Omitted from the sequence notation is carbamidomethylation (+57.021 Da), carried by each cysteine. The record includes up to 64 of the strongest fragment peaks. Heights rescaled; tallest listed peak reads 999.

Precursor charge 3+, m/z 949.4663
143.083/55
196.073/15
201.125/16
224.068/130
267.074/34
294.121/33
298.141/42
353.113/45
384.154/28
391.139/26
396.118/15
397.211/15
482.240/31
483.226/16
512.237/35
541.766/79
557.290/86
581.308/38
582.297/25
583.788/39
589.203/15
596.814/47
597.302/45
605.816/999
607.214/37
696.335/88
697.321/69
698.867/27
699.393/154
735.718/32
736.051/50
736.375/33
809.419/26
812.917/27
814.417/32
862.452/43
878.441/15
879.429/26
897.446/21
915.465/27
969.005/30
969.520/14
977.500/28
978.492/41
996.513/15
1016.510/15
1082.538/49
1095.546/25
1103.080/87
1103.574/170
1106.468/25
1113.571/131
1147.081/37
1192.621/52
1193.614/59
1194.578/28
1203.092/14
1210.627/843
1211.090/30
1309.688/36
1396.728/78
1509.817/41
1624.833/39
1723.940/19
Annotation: 201.125 is b2, 1082.538 is b11, 1210.627 is b12, 605.816 is b12^2, 1309.688 is b13, 1509.817 is b15, 1624.833 is b16, 812.917 is b16^2, 878.441 is b17^2, 978.492 is b19^2, 1192.621 is b12-18, 1193.614 is b12-17, 596.814 is b12-18^2, 597.302 is b12-17^2
Ranking:
* SIEASVDVSPPKVEADMSLPSM(ox)QGDLK: 0.45
* none of these: 0.55
Observed mass: 2845.377 Da

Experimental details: In terms of species, the sample is from Homo sapiens. Experimental condition: strain: HEK293T; material: cell lysate immunoprecipitate; genotype: transient overexpression of 3xFLAG-RAB11B; treatment: pull-down bait: FLAG-RAB11B; extract: anti-FLAG M2 immunoprecipitate, SDS-PAGE in-gel trypsin digest. Protease used: trypsin. Instrument = Q Exactive HF; fragmentation = HCD.